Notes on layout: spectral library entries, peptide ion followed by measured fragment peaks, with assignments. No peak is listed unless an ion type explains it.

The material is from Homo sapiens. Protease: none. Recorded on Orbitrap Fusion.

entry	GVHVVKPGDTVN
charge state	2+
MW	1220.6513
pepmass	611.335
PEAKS
110.071/3.0 = imm. H
129.102/1.2 = a(2)
276.145/2.3 = b(3)-H2O
294.156/4.9 = b(3)
393.224/3.6 = b(4)
492.295/1.4 = b(5)
602.278/2.3 = y(6)
829.443/3.4 = y(8)
928.511/1.9 = y(9)
990.538/1.6 = b(10)
1065.568/3.1 = y(10)
1221.659/100.0 = precursor
Match confidence: 99%

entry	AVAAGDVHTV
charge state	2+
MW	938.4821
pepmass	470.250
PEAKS
110.071/21.4 = imm. H
115.086/3.9 = internal AA-CO
118.086/1.7 = y(1)
143.081/3.7 = internal AA
143.118/57.1 = a(2)
171.113/37.2 = b(2)
237.135/5.1 = internal VH
239.114/5.9 = internal HT
242.150/10.8 = b(3)
244.092/1.5 = internal AGD
313.188/4.8 = b(4)
315.130/1.9 = internal AAGD
338.182/11.4 = y(3)-H2O
352.162/1.4 = internal DVH
356.193/8.9 = y(3)
434.728/3.5 = y(9)++
437.251/4.6 = y(4)-H2O
455.261/4.5 = y(4)
461.245/2.3 = precursor-H2O++
570.287/1.9 = y(5)
609.301/3.4 = y(6)-H2O
627.310/26.9 = y(6)
680.338/2.7 = y(7)-H2O
698.347/21.2 = y(7)
751.373/7.1 = y(8)-H2O
769.383/100.0 = y(8)
939.491/38.0 = precursor
Match confidence: 99%

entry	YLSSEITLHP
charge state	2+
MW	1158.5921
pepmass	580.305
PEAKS
86.096/6.8 = imm. L/I
110.071/6.8 = imm. H
116.070/2.8 = y(1)
136.075/30.1 = imm. Y
187.144/3.2 = internal IT-CO
197.128/1.2 = internal IT-H2O
215.139/2.7 = internal IT
235.119/4.2 = y(2)-H2O
249.160/28.1 = a(2)
251.150/1.6 = internal LH
253.129/4.9 = y(2)
277.154/13.2 = b(2)
286.104/2.0 = internal SSE-H2O
304.114/1.4 = internal SSE
352.198/1.4 = internal TLH
364.186/2.2 = b(3)
467.261/5.8 = y(4)
693.345/2.5 = b(6)
709.388/3.1 = y(6)
796.419/7.3 = y(7)
883.450/55.8 = y(8)
996.529/2.7 = y(9)
1044.534/10.7 = b(9)
1159.599/100.0 = precursor
Match confidence: 99%